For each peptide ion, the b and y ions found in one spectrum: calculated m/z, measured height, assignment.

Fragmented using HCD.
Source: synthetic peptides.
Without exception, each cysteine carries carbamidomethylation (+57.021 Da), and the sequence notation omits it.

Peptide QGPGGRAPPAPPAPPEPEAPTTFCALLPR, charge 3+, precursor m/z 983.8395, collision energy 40
<pre>
{1795.9048, 9} y16;
{1698.8519, 27} y15;
{1472.7566, 76} y13;
{1375.7039, 12} y12;
{1246.6613, 30} y11;
{1175.6241, 100} y10;
{1154.6066, 41} b13;
{1078.5714, 14} y9;
{1066.5459, 7} y20++;
{977.5237, 28} y8;
{898.4560, 35} y16++;
{889.4639, 51} b10;
{876.4760, 32} y7;
{801.4033, 7} y14++;
{736.8820, 8} y13++;
{729.4076, 26} y6;
{624.3212, 18} b7;
{588.3157, 12} y10++;
{569.3770, 23} y5;
{553.2841, 9} b6;
{498.3398, 11} y4;
{493.7620, 11} b11++;
{385.2558, 21} y3;
{361.1906, 10} b8++;
{272.1717, 52} y2;
{186.0873, 6} b2;
{175.1190, 35} y1
</pre>

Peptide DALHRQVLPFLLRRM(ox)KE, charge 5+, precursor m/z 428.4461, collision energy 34
<pre>
{933.5265, 2} b8;
{820.4424, 6} b7;
{721.3740, 7} b6;
{659.8868, 4} y10++;
{613.6893, 15} y14+++;
{603.3448, 89} y9++;
{589.3275, 2} b10++;
{568.0030, 5} y13+++;
{554.8184, 38} y8++;
{515.7933, 4} b9++;
{481.2842, 52} y7++;
{473.2831, 10} y11+++;
{467.2669, 47} b8++;
{437.2143, 2} b4;
{424.7422, 18} y6++;
{410.7249, 100} b7++;
{402.5656, 19} y9+++;
{368.2001, 1} y5++;
{361.1906, 86} b6++;
{300.1554, 4} b3;
{297.1613, 7} b5++;
{276.1554, 4} y2;
{274.1523, 1} b7+++;
{241.1295, 1} b6+++;
{187.0713, 26} b2;
{148.0604, 22} y1
</pre>

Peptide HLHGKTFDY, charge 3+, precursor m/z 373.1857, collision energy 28
<pre>
{730.3406, 3} y6;
{674.3733, 2} b6;
{573.3256, 10} b5;
{468.7379, 56} b8++;
{445.2306, 4} b4;
{411.2245, 17} b7++;
{388.2092, 10} b3;
{337.6903, 16} b6++;
{297.1081, 10} y2;
{287.1664, 8} b5++;
{251.1503, 42} b2;
{194.6082, 16} b3++;
{182.0812, 100} y1
</pre>

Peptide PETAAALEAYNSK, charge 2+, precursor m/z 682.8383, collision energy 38
<pre>
{1138.5739, 18} y11;
{1037.5262, 10} y10;
{966.4891, 19} y9;
{895.4520, 21} y8;
{824.4149, 19} y7;
{711.3308, 21} y6;
{582.2882, 36} y5;
{541.2617, 9} b6;
{511.2511, 36} y4;
{470.2245, 9} b5;
{399.1874, 24} b4;
{348.1878, 37} y3;
{328.1503, 47} b3;
{234.1448, 25} y2;
{227.1026, 100} b2;
{147.1128, 17} y1
</pre>

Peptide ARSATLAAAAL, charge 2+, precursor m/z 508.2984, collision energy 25
<pre>
{884.4948, 26} b10;
{813.4577, 72} b9;
{742.4206, 51} b8;
{671.3835, 20} b7;
{600.3464, 5} b6;
{529.3344, 1} y6;
{487.2623, 1} b5;
{442.7511, 18} b10++;
{416.2504, 1} y5;
{407.2325, 100} b9++;
{386.2146, 1} b4;
{371.7140, 93} b8++;
{345.2133, 2} y4;
{336.1954, 14} b7++;
{315.1775, 1} b3;
{300.6768, 1} b6++;
{274.1761, 5} y3;
{228.1455, 1} b2;
{203.1390, 36} y2;
{132.1019, 14} y1
</pre>

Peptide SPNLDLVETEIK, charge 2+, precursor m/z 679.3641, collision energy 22
<pre>
{1211.6154, 6} b11;
{1173.6361, 26} y10;
{1098.5314, 9} b10;
{1059.5933, 26} y9;
{969.4888, 3} b9;
{946.5092, 100} y8;
{868.4411, 10} b8;
{831.4822, 36} y7;
{739.3985, 19} b7;
{718.3981, 51} y6;
{640.3301, 23} b6;
{635.8481, 72} y11++;
{619.3297, 44} y5;
{587.3217, 28} y10++;
{530.3002, 1} y9++;
{527.2460, 36} b5;
{490.2871, 23} y4;
{412.2191, 67} b4;
{389.2395, 8} y3;
{299.1350, 25} b3;
{260.1969, 29} y2;
{185.0921, 32} b2;
{147.1128, 18} y1
</pre>

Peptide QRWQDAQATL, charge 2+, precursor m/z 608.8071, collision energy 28
<pre>
{1085.5123, 10} b9;
{984.4646, 100} b8;
{913.4275, 90} b7;
{785.3689, 60} b6;
{714.3318, 37} b5;
{599.3049, 26} b4;
{543.2598, 24} b9++;
{503.2824, 3} y5;
{492.7359, 43} b8++;
{471.2463, 5} b3;
{457.2174, 56} b7++;
{432.2453, 3} y4;
{393.1881, 22} b6++;
{357.6695, 8} b5++;
{304.1867, 9} y3;
{285.1670, 11} b2;
{233.1496, 76} y2;
{132.1019, 15} y1
</pre>

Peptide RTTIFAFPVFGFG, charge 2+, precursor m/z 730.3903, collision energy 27
<pre>
{1237.6729, 55} b11;
{1180.6514, 27} b10;
{1033.5829, 80} b9;
{837.4617, 100} b7;
{770.3872, 7} y7;
{690.3933, 28} b6;
{623.3188, 36} y6;
{619.3562, 22} b5;
{619.3400, 22} b11++;
{590.8293, 9} b10++;
{517.2951, 14} b9++;
{472.2878, 7} b4;
{467.7609, 34} b8++;
{427.1976, 25} y4;
{419.2345, 19} b7++;
{345.7003, 2} b6++;
{280.1292, 14} y3;
{223.1077, 51} y2
</pre>

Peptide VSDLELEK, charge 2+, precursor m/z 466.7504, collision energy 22
<pre>
{833.4251, 100} y7;
{786.3880, 3} b7;
{746.3931, 65} y6;
{631.3661, 9} y5;
{544.2613, 1} b5;
{518.2820, 6} y4;
{417.2162, 5} y7++;
{415.2187, 1} b4;
{389.2395, 5} y3;
{302.1347, 4} b3;
{276.1554, 3} y2;
{187.1077, 26} b2;
{147.1128, 7} y1
</pre>

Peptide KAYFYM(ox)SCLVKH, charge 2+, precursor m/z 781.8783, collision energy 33
<pre>
{1434.6544, 1} y11;
{1407.6799, 1} b11;
{1279.5850, 3} b10;
{1200.5540, 2} y9;
{1180.5166, 3} b9;
{1067.4325, 2} b8;
{1053.4856, 4} y8;
{907.4019, 2} b7;
{890.4222, 3} y7;
{820.3698, 2} b6;
{743.3868, 4} y6;
{717.8309, 1} y11++;
{682.3123, 2} y10++;
{673.3344, 5} b5;
{656.3549, 2} y5;
{527.2465, 1} y8++;
{510.2711, 7} b4;
{496.3242, 1} y4;
{410.6885, 2} b6++;
{383.2401, 4} y3;
{363.2027, 7} b3;
{284.1717, 15} y2;
{200.1394, 5} b2;
{156.0768, 100} y1
</pre>

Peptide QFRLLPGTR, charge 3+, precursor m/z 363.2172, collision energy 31
<pre>
{658.4035, 5} b5;
{656.4090, 3} y6;
{545.3195, 17} b4;
{543.3250, 4} y5;
{480.2929, 7} y8++;
{432.2354, 21} b3;
{430.2408, 100} y4;
{406.7587, 2} y7++;
{333.1881, 37} y3;
{276.1666, 4} y2;
{276.1343, 1} b2;
{273.1634, 4} b4++;
{216.6213, 2} b3++;
{215.6241, 24} y4++;
{175.1190, 15} y1
</pre>